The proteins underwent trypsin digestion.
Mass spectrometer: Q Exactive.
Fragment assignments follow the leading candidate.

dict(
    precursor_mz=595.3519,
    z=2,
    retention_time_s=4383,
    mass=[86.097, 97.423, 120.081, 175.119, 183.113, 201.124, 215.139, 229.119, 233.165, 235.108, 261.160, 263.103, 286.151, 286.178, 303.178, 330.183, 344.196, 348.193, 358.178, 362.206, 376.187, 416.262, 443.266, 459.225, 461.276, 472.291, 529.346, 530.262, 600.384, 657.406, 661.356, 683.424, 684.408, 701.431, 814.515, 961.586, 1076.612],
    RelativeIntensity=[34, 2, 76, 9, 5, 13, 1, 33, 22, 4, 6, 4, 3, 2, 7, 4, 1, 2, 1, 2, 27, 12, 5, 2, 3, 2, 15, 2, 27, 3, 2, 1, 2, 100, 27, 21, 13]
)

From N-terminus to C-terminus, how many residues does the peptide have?
The peptide has 10 residues.

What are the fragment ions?
y1+ +R at 175.12, y2+ +Q at 303.18, y3+ +L at 416.26, y4+ +L at 529.35, y5+ +A at 600.38, y6+ +T at 701.43, y7+ +I at 814.52, y8+ +F at 961.59, y9+ +D at 1076.61, b2+ +LD at 229.12, b3+ +F at 376.19, b6+ +ITA at 661.36, y2-NH3+ at 286.15, y6-H2O+ at 683.42, y6-NH3+ at 684.41, y8-H2O++ at 472.29, b3-H2O+ at 358.18, a2+ at 201.12, a3+ at 348.19, internal IT at 215.14, internal FI-CO at 233.17, internal DF-CO at 235.11, internal FI at 261.16, internal DF at 263.10, internal ITA at 286.18, internal FIT-H2O at 344.20, internal FIT at 362.21, imm. L/I at 86.10, imm. F at 120.08

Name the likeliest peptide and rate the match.
LDFITALLQR, 0.99

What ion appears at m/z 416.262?
At m/z 416.262: y3+, corresponding to the last 3 residues (LQR), charge 1+.